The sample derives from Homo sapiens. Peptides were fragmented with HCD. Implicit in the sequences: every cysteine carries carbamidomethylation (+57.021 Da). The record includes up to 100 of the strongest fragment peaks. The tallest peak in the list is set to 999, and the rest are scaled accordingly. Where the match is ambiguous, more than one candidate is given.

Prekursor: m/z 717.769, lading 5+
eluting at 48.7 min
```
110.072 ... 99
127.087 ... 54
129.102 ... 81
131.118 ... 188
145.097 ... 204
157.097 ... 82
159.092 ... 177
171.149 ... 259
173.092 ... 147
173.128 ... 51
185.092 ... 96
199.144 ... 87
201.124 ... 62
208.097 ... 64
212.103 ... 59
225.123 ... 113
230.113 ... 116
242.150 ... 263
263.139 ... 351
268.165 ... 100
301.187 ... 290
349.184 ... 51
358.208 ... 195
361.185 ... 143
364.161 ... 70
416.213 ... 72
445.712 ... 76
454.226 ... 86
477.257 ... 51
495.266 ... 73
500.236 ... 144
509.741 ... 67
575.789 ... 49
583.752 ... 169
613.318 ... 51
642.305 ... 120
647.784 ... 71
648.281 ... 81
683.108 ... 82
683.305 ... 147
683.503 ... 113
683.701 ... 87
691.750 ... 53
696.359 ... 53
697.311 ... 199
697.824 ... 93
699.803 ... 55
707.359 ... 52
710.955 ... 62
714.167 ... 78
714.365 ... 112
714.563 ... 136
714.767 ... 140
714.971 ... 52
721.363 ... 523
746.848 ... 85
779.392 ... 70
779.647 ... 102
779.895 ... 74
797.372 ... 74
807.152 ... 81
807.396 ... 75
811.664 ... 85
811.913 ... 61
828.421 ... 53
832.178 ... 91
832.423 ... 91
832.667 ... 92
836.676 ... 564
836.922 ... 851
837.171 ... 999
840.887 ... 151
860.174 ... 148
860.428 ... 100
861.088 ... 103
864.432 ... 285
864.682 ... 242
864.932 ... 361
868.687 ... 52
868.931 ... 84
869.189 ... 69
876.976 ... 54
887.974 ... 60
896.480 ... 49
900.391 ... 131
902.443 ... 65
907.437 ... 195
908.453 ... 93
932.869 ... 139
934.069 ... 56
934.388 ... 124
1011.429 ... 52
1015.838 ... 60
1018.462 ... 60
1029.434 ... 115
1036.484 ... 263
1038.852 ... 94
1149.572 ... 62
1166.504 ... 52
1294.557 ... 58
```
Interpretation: LQTQGSVYKVSRLETTISTVVGAHEEEPEDGPK
Probability: 0.90
Could also be: none in contention
Intensity explained: 23%; Cleavages seen: 14 of 32; Source protein: Substance-P receptor (TACR1, P25103); Protein positions: 342-374; Species: Homo sapiens; Residues whose order the peaks leave open: L1-Q2, T3-Q4, G5-T16, G22-A23, P28-E29, G31-K33
Assignments: 110.072 [imm. H]; 129.102 [y1-H2O]; 225.123 [b2-NH3]; 242.150 [b2]; 301.187 [y3]; 416.213 [y4]; 454.226 [b4-NH3]; 583.752 [y10²⁺]; 642.305 [y6]; 647.784 [y12²⁺]; 648.281 [y12²⁺ 13C]; 696.359 [b7-H2O]; 697.311 [y13²⁺]; 714.167 [p-H2O⁵⁺]; 714.365 [p-H2O⁵⁺ 13C]; 714.563 [p-H2O⁵⁺ 13C2]; 714.767 [p-H2O⁵⁺ 13C3]; 746.848 [y14²⁺]; 797.372 [y15²⁺]; 840.887 [y16²⁺]; 887.974 [b16-NH3²⁺]; 896.480 [b16²⁺]; 900.391 [y8]; 1011.429 [y9-H2O]; 1029.434 [y9]; 1038.852 [y29³⁺]; 1166.504 [y10]; 1294.557 [y12]